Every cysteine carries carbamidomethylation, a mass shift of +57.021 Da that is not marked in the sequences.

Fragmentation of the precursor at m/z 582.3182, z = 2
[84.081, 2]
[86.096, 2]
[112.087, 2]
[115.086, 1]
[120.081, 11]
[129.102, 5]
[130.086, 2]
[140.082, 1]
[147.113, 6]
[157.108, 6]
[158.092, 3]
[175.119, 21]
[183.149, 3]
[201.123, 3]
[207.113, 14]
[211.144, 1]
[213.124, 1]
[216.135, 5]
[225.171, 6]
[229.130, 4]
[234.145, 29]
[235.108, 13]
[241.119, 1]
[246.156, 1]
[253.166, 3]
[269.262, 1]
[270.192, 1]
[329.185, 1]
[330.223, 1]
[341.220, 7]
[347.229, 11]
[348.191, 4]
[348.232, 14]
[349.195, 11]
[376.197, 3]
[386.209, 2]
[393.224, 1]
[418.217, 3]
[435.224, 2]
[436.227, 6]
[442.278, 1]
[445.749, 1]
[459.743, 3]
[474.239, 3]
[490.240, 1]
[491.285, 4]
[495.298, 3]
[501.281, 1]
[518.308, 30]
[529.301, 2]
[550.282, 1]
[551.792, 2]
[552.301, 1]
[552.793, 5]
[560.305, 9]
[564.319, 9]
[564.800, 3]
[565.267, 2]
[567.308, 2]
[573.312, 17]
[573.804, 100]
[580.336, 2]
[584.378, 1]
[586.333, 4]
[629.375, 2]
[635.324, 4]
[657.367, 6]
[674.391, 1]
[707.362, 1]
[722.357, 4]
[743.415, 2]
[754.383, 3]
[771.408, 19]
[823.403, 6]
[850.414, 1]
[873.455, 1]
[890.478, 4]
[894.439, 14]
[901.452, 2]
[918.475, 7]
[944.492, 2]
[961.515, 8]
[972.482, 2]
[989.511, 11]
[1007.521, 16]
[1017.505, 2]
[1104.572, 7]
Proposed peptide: RLATSGANFAR
Reliability: 99%
Monoisotopic mass: 1162.6207 Da
Precursor mass error: +1.0 ppm
Matched intensity: 55%
Observed mass: 1162.622 Da
Order not fixed by the main ion series: none
Explained peaks: {"86.096": "Imm-L/I", "112.087": "Imm-R-NH3", "120.081": "Imm-F", "157.108": "y1-H2O", "158.092": "y1-NH3", "175.119": "y1", "229.130": "y2-NH3", "246.156": "y2", "253.166": "b2-NH3", "270.192": "b2", "329.185": "b7(2+)", "376.197": "y3-NH3", "386.209": "b8(2+)", "393.224": "y3", "442.278": "b4", "459.743": "b9(2+)", "490.240": "y4-NH3", "529.301": "b5", "573.312": "p-H2O(2+)", "573.804": "p-NH3(2+)", "586.333": "b6", "629.375": "a7", "635.324": "y6", "657.367": "b7", "722.357": "y7", "743.415": "a8", "754.383": "b8-NH3", "771.408": "b8", "823.403": "y8", "890.478": "a9", "894.439": "y9", "901.452": "b9-NH3", "918.475": "b9", "961.515": "a10", "972.482": "b10-NH3", "989.511": "b10", "1007.521": "y10"}

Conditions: The sample was sourced from Lathyrus oleraceus. Cleavage enzyme: trypsin. Acquisition instrument: Orbitrap Eclipse.